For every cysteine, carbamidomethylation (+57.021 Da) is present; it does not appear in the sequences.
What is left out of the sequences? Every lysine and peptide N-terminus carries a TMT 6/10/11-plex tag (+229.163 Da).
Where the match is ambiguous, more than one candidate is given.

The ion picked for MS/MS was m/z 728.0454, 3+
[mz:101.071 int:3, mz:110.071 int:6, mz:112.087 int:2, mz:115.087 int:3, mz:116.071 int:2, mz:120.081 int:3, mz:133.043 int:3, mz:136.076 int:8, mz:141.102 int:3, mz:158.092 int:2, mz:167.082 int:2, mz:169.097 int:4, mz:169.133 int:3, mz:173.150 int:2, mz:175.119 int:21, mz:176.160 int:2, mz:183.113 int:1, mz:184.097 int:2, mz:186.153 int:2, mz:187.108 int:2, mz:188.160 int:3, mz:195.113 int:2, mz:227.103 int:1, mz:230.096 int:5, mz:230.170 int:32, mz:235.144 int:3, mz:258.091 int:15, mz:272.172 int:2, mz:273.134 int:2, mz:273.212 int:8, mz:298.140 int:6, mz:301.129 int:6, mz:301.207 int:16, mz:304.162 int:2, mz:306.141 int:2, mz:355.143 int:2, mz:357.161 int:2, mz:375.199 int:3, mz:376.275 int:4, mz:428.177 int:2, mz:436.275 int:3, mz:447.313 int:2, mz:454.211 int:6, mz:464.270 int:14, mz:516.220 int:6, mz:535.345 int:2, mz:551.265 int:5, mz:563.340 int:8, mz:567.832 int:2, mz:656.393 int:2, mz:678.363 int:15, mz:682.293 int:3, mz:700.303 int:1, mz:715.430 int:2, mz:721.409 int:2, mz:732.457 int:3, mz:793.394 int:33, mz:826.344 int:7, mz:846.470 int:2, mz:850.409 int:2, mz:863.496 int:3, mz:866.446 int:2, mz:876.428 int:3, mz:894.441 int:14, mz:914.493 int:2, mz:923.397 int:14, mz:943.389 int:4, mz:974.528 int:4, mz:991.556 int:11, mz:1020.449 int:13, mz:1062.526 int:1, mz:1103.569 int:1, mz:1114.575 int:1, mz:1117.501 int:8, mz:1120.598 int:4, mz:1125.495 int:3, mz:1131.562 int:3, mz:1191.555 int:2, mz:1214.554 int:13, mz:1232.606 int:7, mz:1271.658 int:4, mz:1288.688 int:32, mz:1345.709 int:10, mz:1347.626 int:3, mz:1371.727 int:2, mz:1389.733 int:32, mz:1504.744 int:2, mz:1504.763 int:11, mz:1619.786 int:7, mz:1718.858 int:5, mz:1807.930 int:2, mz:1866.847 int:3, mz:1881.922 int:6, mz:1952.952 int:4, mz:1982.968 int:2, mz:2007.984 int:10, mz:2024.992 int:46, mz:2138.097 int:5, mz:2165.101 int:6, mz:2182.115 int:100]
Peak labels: imm. Q = 101.071 | imm. R-17 = 112.087 | imm. Y = 136.076 | int PA-28 = 141.102 | y1-17 = 158.092 | int PA = 169.097 | y1 = 175.119 | tag ion = 230.170 | a1 = 273.212 | int PAE = 298.140 | b1 = 301.207 | y2 = 304.162 | y3 = 375.199 | a2 = 436.275 | b2 = 464.270 | a3 = 535.345 | b3 = 563.340 | b4 = 678.363 | y4-17 = 715.430 | y4 = 732.457 | b5 = 793.394 | y5-17 = 846.470 | y5 = 863.496 | a6 = 866.446 | b6-18 = 876.428 | b6 = 894.441 | int PAEQMK = 914.493 | y6-17 = 974.528 | y6 = 991.556 | b8 = 1062.526 | y7-17 = 1103.569 | y7 = 1120.598 | y9-17 = 1271.658 | y9 = 1288.688 | y10-18 = 1371.727 | y10 = 1389.733 | y11 = 1504.763 | y12 = 1619.786 | y13 = 1718.858 | b12 = 1807.930 | y14 = 1881.922 | precursor = 2182.115
First choice: AYVDDTPAEQMKAER
ID confidence: very strong
Error: +0.1 ppm; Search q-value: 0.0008; Neutral mass: 2181.114 Da

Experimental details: Organism of origin: Homo sapiens. Sample conditions: material: esophageal biopsy; multiplexed: Barrett's esophagus, paired adjacent normal and non-Barrett's control biopsies. Proteolysis: trypsin. The experiment used Q Exactive HF-X as its mass spectrometer. Multiply charged fragments may be listed at their singly charged m/z, since the data were charge-deconvoluted.